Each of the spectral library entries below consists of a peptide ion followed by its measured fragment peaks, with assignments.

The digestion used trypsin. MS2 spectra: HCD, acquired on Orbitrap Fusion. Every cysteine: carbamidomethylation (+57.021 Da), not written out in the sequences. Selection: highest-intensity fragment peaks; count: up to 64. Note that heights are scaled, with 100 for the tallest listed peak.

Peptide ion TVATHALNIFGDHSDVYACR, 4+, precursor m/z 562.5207
159.092:8 | 171.113:7 (int VA) | 171.149:12 | 173.128:100 (a2) |
173.466:8 | 175.119:10 (y1) | 177.112:7 | 183.113:6 (b2-H2O) |
185.128:5 (int AL) | 185.165:12 | 195.112:5 | 199.144:6 |
199.180:5 | 200.139:9 (int LN-CO) | 201.123:27 (b2) | 207.113:13 |
213.123:5 | 213.160:7 | 228.134:7 (int LN) | 260.197:6 |
310.151:14 (int ATH) | 316.169:7 | 324.155:9 | 339.166:6 |
342.166:17 | 381.188:10 (int ATHA) | 394.698:5 | 406.187:7 (y3) |
455.250:11 | 504.222:7 (y8++) | 555.319:12 | 560.303:29 |
569.249:11 (y4) | 590.245:8 (y10++) | 608.315:6 | 625.624:17 (y16+++) |
663.779:23 (y11++) | 668.318:9 (y5) | 673.387:22 | 682.986:22 (y18+++) |
713.429:13 | 716.342:6 | 720.323:5 (y12++) | 740.365:6 |
740.918:6 | 741.421:8 | 777.343:9 (y13++) | 779.392:12 |
783.342:11 (y6) | 784.410:7 | 786.470:11 | 808.429:7 (b8) |
829.408:7 | 833.885:10 (y14++) | 869.403:14 (y15++) | 870.382:22 (y7) |
900.507:8 | 915.512:9 | 928.475:23 | 938.434:5 |
1007.435:5 (y8) | 1014.542:8 | 1179.482:8 (y10) | 1326.550:6 (y11)
Certainty: 99%

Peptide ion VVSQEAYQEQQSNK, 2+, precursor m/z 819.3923
136.075:23 (imm(Y)) | 143.118:7 | 147.112:22 (y1) | 157.133:7 |
171.112:7 | 171.149:100 (a2) | 173.128:7 | 173.463:28 |
175.119:14 | 181.060:14 | 185.128:7 | 187.107:8 (int VS) |
198.087:8 (int SQ-H2O) | 199.071:10 | 199.144:52 (b2) | 201.086:7 (int EA) |
201.123:10 | 215.139:8 | 216.097:65 (int SQ) | 226.118:11 |
229.118:7 | 235.119:9 | 237.134:7 | 240.097:9 (int QE-H2O) |
241.082:11 | 258.108:16 (int QE) | 261.155:17 (y2) | 286.176:9 (b3) |
328.114:11 | 329.145:9 (int QEA) | 345.140:39 (int SQE) | 348.187:30 (y3) |
386.167:9 (int QEQ) | 416.177:18 (int SQEA) | 444.209:7 (int VSQE) | 458.234:8 (y4-H2O) |
459.219:10 (y4-NH3) | 476.246:21 (y4) | 492.207:7 (int QEAY) | 515.246:10 |
543.275:9 (b5) | 587.279:12 (y5-NH3) | 604.304:24 (y5) | 667.801:9 (y11-H2O++) |
715.333:8 (y6-H2O) | 733.347:31 (y6) | 756.426:16 | 817.459:15 |
844.380:17 (y7-NH3) | 861.405:42 (y7) | 865.418:7 | 1024.468:61 (y8) |
1028.479:10 | 1078.479:8 (y9-NH3) | 1095.504:60 (y9) | 1098.513:11 |
1099.518:14 | 1206.537:11 (y10-H2O) | 1224.547:50 (y10) | 1228.560:11 |
1422.610:7 (y12-NH3) | 1439.639:32 (y12) | 1442.643:10 | 1443.651:13
Certainty: 99%

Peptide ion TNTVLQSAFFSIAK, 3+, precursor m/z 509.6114
129.102:29 (y1-H2O) | 131.070:11 | 133.060:16 | 133.080:10 |
133.086:100 | 136.075:40 | 147.065:11 | 147.112:32 (y1) |
163.111:20 | 165.054:12 | 166.086:13 | 172.955:22 |
173.128:22 | 173.456:32 | 173.466:100 | 174.952:11 |
175.118:13 | 177.102:34 | 177.111:48 | 182.081:21 |
185.164:12 | 187.143:10 | 191.091:12 | 199.180:15 |
200.140:13 (y2-H2O) | 201.123:16 (y2-NH3) | 201.159:12 | 203.065:18 |
204.133:10 | 205.097:16 | 216.097:26 (b2) | 218.149:30 (y2) |
220.092:35 | 235.107:37 | 241.177:20 | 242.150:13 |
245.078:23 | 246.992:16 | 256.129:10 | 274.118:10 |
286.985:12 | 299.133:18 (b3-H2O) | 314.207:11 (y3-NH3) | 317.145:19 (b3) |
318.180:11 | 363.692:13 | 369.213:18 | 382.177:13 (int FFS) |
398.203:23 (b4-H2O) | 416.213:22 (b4) | 418.266:33 (y4) | 473.068:14 |
482.297:10 | 483.295:11 | 507.256:10 | 511.251:23 |
511.287:16 (b5-H2O) | 529.294:11 (b5) | 565.334:43 (y5) | 712.401:61 (y6) |
783.438:17 (y7) | 831.490:11 | 870.471:32 (y8) | 896.444:13
Certainty: 99%

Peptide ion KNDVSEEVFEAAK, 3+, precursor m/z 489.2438
129.102:54 (y1-H2O) | 130.086:22 (y1-NH3) | 136.076:100 | 141.066:21 |
143.081:11 | 143.118:15 | 147.113:47 (y1) | 157.134:12 |
159.076:49 | 171.113:10 | 173.128:27 | 175.119:19 |
183.113:12 | 185.165:43 | 187.071:32 | 187.108:13 |
187.144:26 | 189.087:16 | 197.128:12 | 199.071:11 |
199.180:12 | 200.139:11 (y2-H2O) | 201.123:35 (y2-NH3) | 207.113:13 |
213.160:18 | 215.139:18 | 217.082:19 | 218.150:25 (y2) |
219.150:10 | 229.118:13 | 234.124:12 | 249.123:11 |
249.160:69 | 257.125:14 | 261.156:27 | 277.118:20 |
277.155:15 | 289.187:37 (y3) | 348.156:20 (int FEA) | 376.184:12 (int EVF) |
418.230:28 (y4) | 457.241:14 (b4) | 475.251:11 | 526.262:11 (b5-H2O) |
565.298:85 (y5) | 570.361:34 | 575.303:20 | 588.331:11 |
589.353:10 | 664.367:46 (y6) | 673.315:18 (b6) | 688.387:10 |
703.362:47 | 720.394:12 | 746.407:12 | 761.376:13 |
765.385:12 | 789.433:12 | 791.432:21 | 793.410:16 (y7) |
802.357:28 (b7) | 806.370:13 | 816.445:14 | 865.404:16
Certainty: 99%

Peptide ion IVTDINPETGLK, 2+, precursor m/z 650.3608
120.081:57 | 126.091:30 | 127.086:12 | 129.102:58 (y1-H2O) |
130.086:28 (y1-NH3) | 136.076:77 | 141.102:10 | 143.118:14 |
147.113:46 (y1) | 155.118:10 | 157.133:11 | 159.076:12 |
159.091:10 | 169.097:8 | 169.133:9 | 171.113:10 |
171.149:9 | 173.092:11 | 173.128:33 | 173.465:17 |
175.119:31 | 183.112:11 | 183.149:9 | 185.092:11 |
185.128:9 | 185.165:100 (a2) | 186.123:9 | 187.071:9 |
187.107:12 | 187.144:16 | 197.128:12 | 198.123:10 |
199.180:14 | 200.139:10 | 201.123:25 | 204.134:40 |
207.112:9 | 213.160:41 (b2) | 215.103:8 | 215.139:14 |
217.082:14 | 226.118:9 | 226.155:8 | 228.134:13 |
235.144:12 | 240.134:10 | 244.166:9 | 258.144:8 |
260.197:8 (y2) | 263.104:9 | 279.134:12 | 288.203:9 |
319.161:25 | 418.230:19 | 418.266:10 (y4) | 517.298:29 |
643.342:10 | 644.361:42 (y6) | 645.263:8 | 714.377:8 |
758.404:21 (y7) | 871.488:14 (y8) | 986.513:16 (y9) | 1087.561:71 (y10)
Certainty: 99%